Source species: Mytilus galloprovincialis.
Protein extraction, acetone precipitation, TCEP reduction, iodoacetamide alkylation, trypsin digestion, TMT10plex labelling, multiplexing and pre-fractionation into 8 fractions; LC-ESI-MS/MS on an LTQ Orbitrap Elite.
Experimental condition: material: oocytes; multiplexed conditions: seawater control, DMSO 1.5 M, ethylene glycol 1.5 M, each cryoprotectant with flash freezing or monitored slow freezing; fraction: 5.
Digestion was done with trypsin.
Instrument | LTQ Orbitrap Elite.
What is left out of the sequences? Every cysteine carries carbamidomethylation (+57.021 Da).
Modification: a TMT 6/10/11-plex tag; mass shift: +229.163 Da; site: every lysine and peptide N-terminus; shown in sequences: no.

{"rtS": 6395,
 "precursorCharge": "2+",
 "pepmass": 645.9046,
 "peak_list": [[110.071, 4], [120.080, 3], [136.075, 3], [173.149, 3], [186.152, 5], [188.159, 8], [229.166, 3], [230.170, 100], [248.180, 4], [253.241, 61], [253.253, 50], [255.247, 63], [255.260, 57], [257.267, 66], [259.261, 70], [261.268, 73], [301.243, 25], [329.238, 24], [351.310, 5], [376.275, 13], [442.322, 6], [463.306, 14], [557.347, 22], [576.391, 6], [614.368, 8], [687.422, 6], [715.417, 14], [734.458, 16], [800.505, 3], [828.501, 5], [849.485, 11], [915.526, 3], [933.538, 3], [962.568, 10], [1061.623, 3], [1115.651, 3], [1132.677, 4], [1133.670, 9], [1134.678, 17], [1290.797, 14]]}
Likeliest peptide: VLDGTISK [almost certain, 99%]
PTMs: only the fixed ones; Calculated mass: 1289.7960 Da; Measured neutral mass: 1289.795 Da
Peak identities: 230.170 = cleaved tag; 301.243 = a1; 329.238 = b1; 376.275 = y1; 442.322 = b2; 463.306 = y2; 557.347 = b3; 576.391 = y3; 614.368 = b4; 687.422 = a5; 715.417 = b5; 734.458 = y5; 800.505 = a6; 828.501 = b6; 849.485 = y6; 915.526 = b7; 962.568 = y7; 1290.797 = prec